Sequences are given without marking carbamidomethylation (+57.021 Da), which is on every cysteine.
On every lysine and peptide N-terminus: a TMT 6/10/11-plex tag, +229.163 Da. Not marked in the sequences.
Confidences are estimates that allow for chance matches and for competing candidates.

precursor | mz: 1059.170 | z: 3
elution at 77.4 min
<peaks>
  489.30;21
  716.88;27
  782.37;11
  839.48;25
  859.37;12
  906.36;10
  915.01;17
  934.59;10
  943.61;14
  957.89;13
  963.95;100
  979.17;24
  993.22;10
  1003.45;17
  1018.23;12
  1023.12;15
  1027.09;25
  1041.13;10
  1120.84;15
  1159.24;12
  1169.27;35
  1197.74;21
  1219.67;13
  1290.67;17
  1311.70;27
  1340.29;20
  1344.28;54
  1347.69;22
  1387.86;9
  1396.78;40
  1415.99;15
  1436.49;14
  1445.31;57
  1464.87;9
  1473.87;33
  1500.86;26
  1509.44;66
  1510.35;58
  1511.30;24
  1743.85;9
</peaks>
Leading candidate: GPP(ox)GPMGPP(ox)GLAGPP(ox)GESGREGSP(ox)GAEGSP(ox)GR
Probability correct: 0.70
Competing matches: n/a
Measured neutral mass: 3174.488 Da
Peak identities:
<peaks>
  489.30;21 (y5)
  716.88;27 (y15++)
  782.37;11 (b6)
  839.48;25 (b7)
  859.37;12 (y9)
  906.36;10 (y19-NH3++ or y19-H2O++)
  915.01;17 (y19++)
  934.59;10 (y20-H2O++)
  943.61;14 (y20++)
  957.89;13 (unknown)
  963.95;100 (y31+++)
  979.17;24 (y21++)
  993.22;10 (unknown)
  1003.45;17 (y11)
  1018.23;12 (unknown)
  1023.12;15 (unknown)
  1027.09;25 (unknown)
  1041.13;10 (unknown)
  1120.84;15 (y24++)
  1159.24;12 (b23++)
  1169.27;35 (y25++)
  1197.74;21 (y26++)
  1219.67;13 (b11)
  1290.67;17 (b12)
  1311.70;27 (y28++)
  1340.29;20 (y29++)
  1344.28;54 (b27++)
  1347.69;22 (b13)
  1387.86;9 (y30-H2O++)
  1396.78;40 (y30++)
  1415.99;15 (b29++)
  1436.49;14 (unknown)
  1445.31;57 (y31++)
  1464.87;9 (unknown)
  1473.87;33 (unknown)
  1500.86;26 (unknown)
  1509.44;66 (unknown)
  1510.35;58 (unknown)
  1511.30;24 (unknown)
  1743.85;9 (b17)
</peaks>

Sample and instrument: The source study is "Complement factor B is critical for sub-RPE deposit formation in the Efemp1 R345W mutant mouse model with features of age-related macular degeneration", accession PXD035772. The sample was obtained from Mus musculus. Proteolysis: trypsin. Data were collected with CID fragmentation on Orbitrap Fusion Lumos. The fragment scans are low resolution (about ±0.5 m/z).